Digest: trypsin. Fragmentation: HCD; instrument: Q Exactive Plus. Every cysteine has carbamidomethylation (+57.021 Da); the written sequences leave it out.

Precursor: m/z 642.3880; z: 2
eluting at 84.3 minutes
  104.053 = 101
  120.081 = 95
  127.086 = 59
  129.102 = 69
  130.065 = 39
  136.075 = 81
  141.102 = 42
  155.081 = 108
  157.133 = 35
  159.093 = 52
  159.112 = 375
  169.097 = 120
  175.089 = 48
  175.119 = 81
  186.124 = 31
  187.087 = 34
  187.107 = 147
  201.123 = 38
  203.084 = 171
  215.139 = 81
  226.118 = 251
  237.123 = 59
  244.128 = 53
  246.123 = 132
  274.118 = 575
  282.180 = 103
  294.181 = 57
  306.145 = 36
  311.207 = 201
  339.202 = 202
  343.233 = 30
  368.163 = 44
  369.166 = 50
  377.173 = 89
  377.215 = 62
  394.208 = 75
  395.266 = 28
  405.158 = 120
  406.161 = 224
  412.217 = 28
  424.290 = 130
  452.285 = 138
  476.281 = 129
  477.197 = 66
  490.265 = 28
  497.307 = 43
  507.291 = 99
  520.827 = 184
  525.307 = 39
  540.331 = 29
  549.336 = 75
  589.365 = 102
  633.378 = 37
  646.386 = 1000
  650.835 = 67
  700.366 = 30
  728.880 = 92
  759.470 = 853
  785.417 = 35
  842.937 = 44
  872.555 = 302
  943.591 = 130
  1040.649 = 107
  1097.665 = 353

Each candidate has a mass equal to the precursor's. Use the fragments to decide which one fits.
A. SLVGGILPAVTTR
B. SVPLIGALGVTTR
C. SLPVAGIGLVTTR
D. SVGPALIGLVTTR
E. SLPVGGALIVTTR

D

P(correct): 99%
Peak identities: {"internal GP-CO": 127.086, "internal GP": 155.081, "a2": 159.112, "b2-H2O": 169.097, "y1": 175.119, "b2": 187.107, "internal VT": 201.123, "b3-H2O": 226.118, "b3": 244.128, "internal PAL": 282.180, "internal GPAL": 339.202, "y3": 377.215, "b5-H2O": 394.208, "internal PALI": 395.266, "b5": 412.217, "internal PALIG": 452.285, "y4": 476.281, "a6": 497.307, "b6-H2O": 507.291, "y10 2+": 520.827, "b6": 525.307, "y11-H2O 2+": 540.331, "y11 2+": 549.336, "y5": 589.365, "precursor-H2O 2+": 633.378, "y6": 646.386, "y7": 759.470, "y8": 872.555, "y9": 943.591, "y10": 1040.649, "y11": 1097.665}